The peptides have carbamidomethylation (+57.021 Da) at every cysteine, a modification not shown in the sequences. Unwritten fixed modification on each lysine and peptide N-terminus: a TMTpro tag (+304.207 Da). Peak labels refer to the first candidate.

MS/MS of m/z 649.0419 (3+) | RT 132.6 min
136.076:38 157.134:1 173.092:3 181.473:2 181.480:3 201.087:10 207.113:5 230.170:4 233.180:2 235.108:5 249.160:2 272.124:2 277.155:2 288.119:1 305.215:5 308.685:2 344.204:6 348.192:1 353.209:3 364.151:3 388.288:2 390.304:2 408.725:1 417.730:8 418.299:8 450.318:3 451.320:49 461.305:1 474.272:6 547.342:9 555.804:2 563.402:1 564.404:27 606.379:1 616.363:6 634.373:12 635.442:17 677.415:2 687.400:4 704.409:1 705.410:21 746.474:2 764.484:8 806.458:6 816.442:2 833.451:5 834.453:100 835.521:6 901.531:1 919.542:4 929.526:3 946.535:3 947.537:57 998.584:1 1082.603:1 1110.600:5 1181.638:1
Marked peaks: 451.320 [y1] | 564.404 [y2] | 635.442 [y3] | 764.484 [y4] | 835.521 [y5] | 998.584 [y6] | 418.299 [b1] | 547.342 [b2] | 634.373 [b3] | 705.410 [b4] | 834.453 [b5] | 947.537 [b6] | 1110.600 [b7] | 1181.638 [b8] | 746.474 [y4-H2O] | 616.363 [b3-H2O] | 687.400 [b4-H2O] | 816.442 [b5-H2O] | 929.526 [b6-H2O] | 390.304 [a1] | 606.379 [a3] | 677.415 [a4] | 806.458 [a5] | 919.542 [a6] | 1082.603 [a7] | 173.092 [int AE-CO] | 201.087 [int AE] | 207.113 [int YA-CO] | 235.108 [int YA] | 249.160 [int LY-CO] | 272.124 [int AEA] | 277.155 [int LY] | 288.119 [int ESA] | 348.192 [int LYA] | 364.151 [int YAE] | 136.076 [imm Y] | 305.215 [whole tag]
Top candidate: LESAELYAEAIK
Probability: 99%
Chemical formula: C76[13C]14H147N15[15N]4O27 | Precursor error: -1.3 ppm | Bond coverage: 11 of 11 | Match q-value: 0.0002 | Source protein: Large ribosomal subunit protein mL40 (Mrpl40, Q9Z2Q5) | Species: Mus musculus | Observed mass: 1944.104 Da | Order taken from the database: none

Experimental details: Species in the dataset: Homo sapiens and Mus musculus. Urea lysis, reduction and alkylation, methanol-chloroform precipitation, Lys-C/trypsin digestion, TMTpro 16-plex labelling, high-pH reverse-phase fractionation into 20 pooled fractions, LC-MS/MS on an Orbitrap Eclipse. Sample details: run type: fraction series; material: hippocampus; tmt channels: wild type and Crbn knockout mice (4 each); fraction: 4. Enzyme: trypsin. Peptides were fragmented with HCD and the spectra were recorded on Orbitrap Eclipse.